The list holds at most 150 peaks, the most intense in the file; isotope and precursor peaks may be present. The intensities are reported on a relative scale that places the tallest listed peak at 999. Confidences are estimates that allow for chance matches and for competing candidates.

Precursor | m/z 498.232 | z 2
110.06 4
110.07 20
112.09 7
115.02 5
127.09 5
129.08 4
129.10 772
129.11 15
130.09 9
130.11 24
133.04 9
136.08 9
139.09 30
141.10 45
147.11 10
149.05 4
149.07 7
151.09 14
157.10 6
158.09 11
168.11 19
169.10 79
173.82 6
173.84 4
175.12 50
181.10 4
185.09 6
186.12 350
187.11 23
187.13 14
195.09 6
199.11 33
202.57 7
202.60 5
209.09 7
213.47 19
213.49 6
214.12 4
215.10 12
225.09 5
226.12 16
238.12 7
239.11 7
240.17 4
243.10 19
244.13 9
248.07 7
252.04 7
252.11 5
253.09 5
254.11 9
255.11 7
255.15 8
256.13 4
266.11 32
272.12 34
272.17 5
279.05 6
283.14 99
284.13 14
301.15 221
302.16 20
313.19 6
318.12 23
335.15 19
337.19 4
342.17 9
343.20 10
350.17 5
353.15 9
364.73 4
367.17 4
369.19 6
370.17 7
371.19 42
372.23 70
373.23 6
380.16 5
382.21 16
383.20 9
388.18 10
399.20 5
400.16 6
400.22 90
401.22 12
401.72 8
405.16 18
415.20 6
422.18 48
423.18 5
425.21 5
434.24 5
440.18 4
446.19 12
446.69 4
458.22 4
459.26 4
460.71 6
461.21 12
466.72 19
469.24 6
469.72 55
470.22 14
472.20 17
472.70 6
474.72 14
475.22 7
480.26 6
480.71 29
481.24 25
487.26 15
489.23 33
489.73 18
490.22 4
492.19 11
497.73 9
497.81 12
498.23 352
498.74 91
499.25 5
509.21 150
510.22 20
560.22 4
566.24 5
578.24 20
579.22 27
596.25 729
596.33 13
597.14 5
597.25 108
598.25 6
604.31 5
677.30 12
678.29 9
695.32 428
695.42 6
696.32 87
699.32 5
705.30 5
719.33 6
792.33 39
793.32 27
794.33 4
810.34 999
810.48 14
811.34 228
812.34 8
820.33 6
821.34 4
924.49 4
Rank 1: GKDVSSSC(cam)R (high)
Modified residues: carbamidomethylation on C8 | Molecular formula: C37H66N14O16S | Calculated mass: 994.4502 Da | Explained intensity: 74% | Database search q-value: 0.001 | From protein: Venom phosphodiesterase CdcPDE (LOC100536156, A0AC58HZM9) | Position in protein: 42-50 | Protein's organism: Danio rerio | Order not shown by the fragments: none
Peak assignments:
112.09: immonium R-17
133.04: immonium C(cam)
158.09: y(1)-17
168.11: b(2)-18
169.10: b(2)-17
175.12: y(1)
186.12: b(2)
187.11: internal-VS
187.13: b(2) 13C
215.10: internal-DV
244.13: b(5)^2
248.07: internal-SC(cam)
255.11: y(4)^2
283.14: b(3)-18
284.13: b(3)-17
301.15: b(3)
302.16: b(3) 13C
318.12: y(2)-17
335.15: y(2)
343.20: internal-KDV
372.23: a(4)
373.23: a(4) 13C
382.21: b(4)-18
383.20: b(4)-17
400.22: b(4)
401.22: b(4) 13C
405.16: y(3)-17
422.18: y(3)
459.26: a(5)
460.71: y(8)-18^2
461.21: y(8)-17^2
469.24: b(5)-18
469.72: y(8)^2
470.22: y(8)^2 13C
487.26: b(5)
489.23: prec-18^2
489.73: prec-18^2 13C
492.19: y(4)-17
498.23: prec^2
498.74: prec^2 13C
509.21: y(4)
510.22: y(4) 13C
578.24: y(5)-18
579.22: y(5)-17
596.25: y(5)
597.25: y(5) 13C
598.25: y(5) 13C2
677.30: y(6)-18
678.29: y(6)-17
695.32: y(6)
696.32: y(6) 13C
792.33: y(7)-18
793.32: y(7)-17
794.33: y(7)-17 13C
810.34: y(7)
811.34: y(7) 13C
812.34: y(7) 13C2

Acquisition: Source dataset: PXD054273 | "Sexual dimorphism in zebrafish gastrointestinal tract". Species sampled: Danio rerio. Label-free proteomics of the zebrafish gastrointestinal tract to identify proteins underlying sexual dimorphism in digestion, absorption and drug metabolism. Sample details: material: gastrointestinal tract. Protease used: trypsin. Setup: Q Exactive HF, HCD.